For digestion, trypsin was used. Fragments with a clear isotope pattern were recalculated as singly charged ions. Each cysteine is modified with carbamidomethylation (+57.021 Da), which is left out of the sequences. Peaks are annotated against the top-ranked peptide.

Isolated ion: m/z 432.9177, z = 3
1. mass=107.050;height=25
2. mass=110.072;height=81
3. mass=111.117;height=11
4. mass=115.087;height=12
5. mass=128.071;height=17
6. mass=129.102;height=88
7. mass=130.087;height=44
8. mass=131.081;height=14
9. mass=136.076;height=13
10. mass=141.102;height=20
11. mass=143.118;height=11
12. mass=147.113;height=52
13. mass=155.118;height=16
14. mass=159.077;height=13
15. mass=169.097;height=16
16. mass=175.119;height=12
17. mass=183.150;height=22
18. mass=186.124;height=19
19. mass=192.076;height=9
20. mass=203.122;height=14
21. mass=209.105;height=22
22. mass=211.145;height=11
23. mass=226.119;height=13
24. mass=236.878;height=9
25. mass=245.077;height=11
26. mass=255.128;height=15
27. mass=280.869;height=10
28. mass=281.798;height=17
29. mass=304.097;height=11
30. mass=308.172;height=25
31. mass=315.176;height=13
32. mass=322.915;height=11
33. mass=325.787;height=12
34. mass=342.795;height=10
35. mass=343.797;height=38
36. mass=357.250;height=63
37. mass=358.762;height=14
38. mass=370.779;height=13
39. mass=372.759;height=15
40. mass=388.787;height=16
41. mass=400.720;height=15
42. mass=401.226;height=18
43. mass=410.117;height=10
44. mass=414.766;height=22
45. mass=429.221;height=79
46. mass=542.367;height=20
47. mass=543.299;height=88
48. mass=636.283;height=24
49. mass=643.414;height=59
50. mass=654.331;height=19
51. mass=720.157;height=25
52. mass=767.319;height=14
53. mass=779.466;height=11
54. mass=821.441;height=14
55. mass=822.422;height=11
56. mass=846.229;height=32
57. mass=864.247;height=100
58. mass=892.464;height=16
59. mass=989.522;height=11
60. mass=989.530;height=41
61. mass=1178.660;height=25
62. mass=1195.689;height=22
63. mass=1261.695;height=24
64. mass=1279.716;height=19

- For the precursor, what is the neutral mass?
  (m/z − 1.00728) × 3 = 1295.731 Da.

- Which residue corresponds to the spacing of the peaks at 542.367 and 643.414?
  Gap of 101.047 observed, consistent with residue mass 101.048 for threonine (T).

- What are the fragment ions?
  147.11 = y(1) +K, 357.25 = y(3) +PI, 542.37 = y(5) +GK, 643.41 = y(6) +T, 1195.69 = y(11), 159.08 = b(2) +TG, 315.18 = b(3) +R, 429.22 = b(4) +N, 654.33 = b(6) +PQ, 129.10 = y(1)-H2O, 130.09 = y(1)-NH3, 1178.66 = y(11)-NH3, 255.13 = b(5)-NH3^2, 131.08 = a(2), 401.23 = a(4)

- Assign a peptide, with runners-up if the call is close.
  TGRNPQTGKPIK (confident, 99%)